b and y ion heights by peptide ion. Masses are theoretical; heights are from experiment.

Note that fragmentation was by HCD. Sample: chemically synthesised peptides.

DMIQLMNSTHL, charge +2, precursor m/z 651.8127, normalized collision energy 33
132.102	4199 (y1)
247.075	9999 (b2)
269.161	7299 (y2)
360.159	3300 (b3)
370.208	1400 (y3)
457.241	1899 (y4)
488.217	1200 (b4)
571.283	3100 (y5)
601.301	800 (b5)
702.324	5200 (y6)
815.408	5698 (y7)
943.467	2800 (y8)
1056.551	1300 (y9)

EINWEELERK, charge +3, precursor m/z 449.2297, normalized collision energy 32
147.113	1600 (y1)
152.111	300 (y2++)
243.134	900 (b2)
273.174	700 (y4++)
303.214	2099 (y2)
337.695	500 (y5++)
357.177	1899 (b3)
402.217	1600 (y6++)
432.257	3401 (y3)
495.256	3401 (y7++)
545.341	5200 (y4)
552.278	4199 (y8++)
674.383	7699 (y5)
803.426	9999 (y6)
989.505	500 (y7)

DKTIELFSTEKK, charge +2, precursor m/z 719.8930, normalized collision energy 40
147.113	5058 (y1)
244.129	9999 (b2)
275.208	6518 (y2)
345.177	7079 (b3)
404.250	2023 (y3)
458.261	1011 (b4)
505.298	2697 (y4)
587.304	787 (b5)
592.330	4606 (y5)
700.388	337 (b6)
739.398	3484 (y6)
852.483	2585 (y7)
981.525	3147 (y8)
1094.609	1461 (y9)
1195.657	1573 (y10)